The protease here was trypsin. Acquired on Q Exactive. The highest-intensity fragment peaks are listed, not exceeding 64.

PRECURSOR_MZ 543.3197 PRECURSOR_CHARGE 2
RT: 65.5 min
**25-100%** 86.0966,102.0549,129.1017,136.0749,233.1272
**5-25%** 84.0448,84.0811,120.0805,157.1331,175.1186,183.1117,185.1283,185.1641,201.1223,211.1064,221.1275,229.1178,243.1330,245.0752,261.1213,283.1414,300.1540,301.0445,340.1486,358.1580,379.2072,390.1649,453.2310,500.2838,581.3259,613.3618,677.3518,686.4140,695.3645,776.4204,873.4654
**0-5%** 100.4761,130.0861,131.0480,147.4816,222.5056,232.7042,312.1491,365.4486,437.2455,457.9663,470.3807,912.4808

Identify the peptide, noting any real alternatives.
1. VLPYLPLDR | 0.99

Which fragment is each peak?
{"imm L/I": 86.0966, "imm Y": 136.0749, "y4": 500.2838, "a2": 185.1641, "y1": 175.1186, "y5": 613.3618, "y6": 776.4204, "y7(2+)": 437.2455}

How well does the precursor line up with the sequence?
Calculated m/z: 543.3213; error: -3.0 ppm.

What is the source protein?
Protein HflK (hflK, A0A0K2GI56), residues 321 to 329.

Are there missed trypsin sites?
No missed sites.